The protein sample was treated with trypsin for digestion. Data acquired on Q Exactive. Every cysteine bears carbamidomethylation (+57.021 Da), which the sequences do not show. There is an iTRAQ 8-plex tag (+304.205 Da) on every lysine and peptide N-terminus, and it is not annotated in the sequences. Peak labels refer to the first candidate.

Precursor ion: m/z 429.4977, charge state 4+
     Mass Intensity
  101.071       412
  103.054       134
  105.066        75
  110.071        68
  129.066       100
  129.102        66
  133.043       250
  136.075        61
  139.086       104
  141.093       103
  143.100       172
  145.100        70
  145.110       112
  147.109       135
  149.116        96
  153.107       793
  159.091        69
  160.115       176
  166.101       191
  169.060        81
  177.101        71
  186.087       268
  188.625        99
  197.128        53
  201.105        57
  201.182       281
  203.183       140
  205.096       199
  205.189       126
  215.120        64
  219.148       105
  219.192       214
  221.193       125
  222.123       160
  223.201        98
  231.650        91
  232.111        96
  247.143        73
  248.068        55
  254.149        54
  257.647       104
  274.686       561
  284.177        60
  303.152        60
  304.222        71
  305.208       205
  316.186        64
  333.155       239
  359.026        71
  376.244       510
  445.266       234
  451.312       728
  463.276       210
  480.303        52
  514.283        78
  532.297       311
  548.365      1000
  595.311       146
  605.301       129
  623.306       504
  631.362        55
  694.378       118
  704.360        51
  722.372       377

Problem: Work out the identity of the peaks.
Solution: imm. Q (101.07), imm. C(cam) (133.04), y2^2 (274.69), whole tag (305.21), b1 (376.24), b2-18 (445.27), y1 (451.31), b2 (463.28), y2 (548.37), a3 (595.31), b3-18 (605.30), b3 (623.31), a4 (694.38), b4-18 (704.36), b4 (722.37)

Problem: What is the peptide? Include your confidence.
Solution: ASCVFGQLPK
Probability: 0.99

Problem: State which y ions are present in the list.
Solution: y1 and y2.